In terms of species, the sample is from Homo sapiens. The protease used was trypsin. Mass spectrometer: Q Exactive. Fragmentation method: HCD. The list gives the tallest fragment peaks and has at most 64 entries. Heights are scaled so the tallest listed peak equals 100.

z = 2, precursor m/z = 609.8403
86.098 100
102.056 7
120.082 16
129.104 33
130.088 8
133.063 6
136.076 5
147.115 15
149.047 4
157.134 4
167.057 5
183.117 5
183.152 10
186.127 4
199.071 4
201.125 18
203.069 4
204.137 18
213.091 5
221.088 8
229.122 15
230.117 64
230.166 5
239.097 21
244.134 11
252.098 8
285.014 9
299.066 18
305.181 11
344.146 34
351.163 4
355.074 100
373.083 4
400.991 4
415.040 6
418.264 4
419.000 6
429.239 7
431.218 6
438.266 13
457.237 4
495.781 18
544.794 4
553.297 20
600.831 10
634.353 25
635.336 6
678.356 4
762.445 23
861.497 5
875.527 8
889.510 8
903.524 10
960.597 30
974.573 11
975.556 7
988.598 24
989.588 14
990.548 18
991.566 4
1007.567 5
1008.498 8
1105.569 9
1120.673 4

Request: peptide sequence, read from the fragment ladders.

The precursor appears at m/z 609.8403 with charge 2+; its neutral mass is 1217.666 Da.

Starting from water plus a proton (19.018), the y series reads from the C-terminus:
y1 147.115: +128.097 = K
y2 204.137: +57.022 = G
y3 305.181: +101.044 = T
y4 418.264: +113.083 = L/I
y6 634.353: +216.089 = possibly D + T, or E + S (order not shown)
y7 762.445: +128.092 = K
y8 875.527: +113.082 = L/I
y9 990.548: +115.021 = D
y10 1105.569: +115.021 = D
Remaining mass between the last y ion and MH+: 113.10 = L/I

b series, read from the N-terminus, starting from a proton (1.007):
b2 229.122: +228.115 = possibly D + L/I, or E + V (order not shown)
b3 344.146: +115.024 = D
b4 457.237: +113.091 = L/I

Reading, N- to C-terminus: LDDLK[216.089]LTGK (unresolved stretches are given as masses). I and L are not distinguished.

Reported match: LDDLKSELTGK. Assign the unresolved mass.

SE weighs 216.075, for the gap of 216.089.
Its calculated mass is 1217.650 Da, and the precursor gives 1217.666.

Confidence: 99%
Fragment ions: imm L/I 86.098, imm E 102.056, y1-H2O 129.104, y1-NH3 130.088, y1 147.115, y2-H2O 186.127, a2 201.125, y2 204.137, b2 229.122, y3 305.181, b3 344.146, y4 418.264, a4 429.239, int SELT 431.218, y8(2+) 438.266, b4 457.237, y9(2+) 495.781, y10(2+) 553.297, parent-H2O(2+) 600.831, y6 634.353, y7 762.445, y8 875.527, y9 990.548, y10 1105.569